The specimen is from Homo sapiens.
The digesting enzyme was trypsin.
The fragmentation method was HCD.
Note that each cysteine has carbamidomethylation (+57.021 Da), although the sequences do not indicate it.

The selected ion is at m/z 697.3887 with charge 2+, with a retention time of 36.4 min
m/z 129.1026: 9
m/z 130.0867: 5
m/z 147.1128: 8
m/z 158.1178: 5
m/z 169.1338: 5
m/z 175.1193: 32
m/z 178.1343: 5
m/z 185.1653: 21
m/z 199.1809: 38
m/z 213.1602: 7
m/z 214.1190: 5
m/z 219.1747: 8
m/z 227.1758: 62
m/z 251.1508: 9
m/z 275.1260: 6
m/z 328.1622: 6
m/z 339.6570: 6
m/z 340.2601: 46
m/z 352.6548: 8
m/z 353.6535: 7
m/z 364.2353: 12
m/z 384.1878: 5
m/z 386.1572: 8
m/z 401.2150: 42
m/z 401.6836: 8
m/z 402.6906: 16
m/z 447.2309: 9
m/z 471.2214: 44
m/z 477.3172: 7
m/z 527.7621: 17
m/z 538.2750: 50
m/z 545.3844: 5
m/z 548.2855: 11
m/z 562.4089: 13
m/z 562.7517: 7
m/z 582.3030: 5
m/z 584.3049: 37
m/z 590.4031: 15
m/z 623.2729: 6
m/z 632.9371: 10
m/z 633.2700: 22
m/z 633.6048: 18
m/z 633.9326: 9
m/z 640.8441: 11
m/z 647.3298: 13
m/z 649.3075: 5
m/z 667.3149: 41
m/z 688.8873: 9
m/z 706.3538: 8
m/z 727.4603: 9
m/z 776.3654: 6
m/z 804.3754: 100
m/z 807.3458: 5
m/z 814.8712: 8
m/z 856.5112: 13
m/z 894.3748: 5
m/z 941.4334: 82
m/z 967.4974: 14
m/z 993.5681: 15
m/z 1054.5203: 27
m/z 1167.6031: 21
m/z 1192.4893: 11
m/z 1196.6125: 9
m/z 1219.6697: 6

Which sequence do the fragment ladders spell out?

The precursor, m/z 697.3887 with charge state 2+, has neutral mass 1392.763 Da.

y series, C-terminal end first, starting from the mass of water plus a proton (19.018):
y1 175.1193: +156.1015 = R
y3 401.2150: +226.0957 = a mass that would fit E + P
y4 538.2750: +137.0600 = H
y5 667.3149: +129.0399 = E
y6 804.3754: +137.0605 = H
y7 941.4334: +137.0580 = H
y8 1054.5203: +113.0869 = L/I
y9 1167.6031: +113.0828 = L/I
From the final y ion to the whole peptide (MH+): 226.17 = perhaps L/I + L/I

Series: b; read from: N-terminus; start: a proton (1.007):
b2 227.1758: +226.1685 = perhaps L/I + L/I
b3 340.2601: +113.0843 = L/I
b5 590.4031: +250.1430 = a mass that would fit H + L/I
b6 727.4603: +137.0572 = H
b7 856.5112: +129.0509 = E
b8 993.5681: +137.0569 = H
b10 1219.6697: +226.1016 = a mass that would fit E + P
From the final b ion to the whole peptide (MH+ minus water): 156.09 = R

These steps get as far as <226.1685>LLHHEH<226.1016>R, leaving the gaps open. L stands for leucine or isoleucine, which have the same mass.

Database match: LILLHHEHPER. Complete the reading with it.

- LI: calculated 226.168, observed 226.1685
- PE: calculated 226.095, observed 226.1016
Peptide mass: 1392.763 Da (calculated).

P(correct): 0.99
Peak annotations:
ion	m/z
y1	175.12
a2	199.18
b2	227.18
internal-LH	251.15
internal-HH	275.13
b3	340.26
b6++	364.24
y3-NH3	384.19
y3	401.22
y6++	402.69
y7++	471.22
internal-ILLH	477.32
y8++	527.76
y4	538.28
a5	562.41
y9++	584.30
b5	590.40
y10++	640.84
y5-H2O	649.31
y5	667.31
b6	727.46
y6	804.38
b7	856.51
y7	941.43
b8	993.57
y8	1054.52
y9	1167.60
b10	1219.67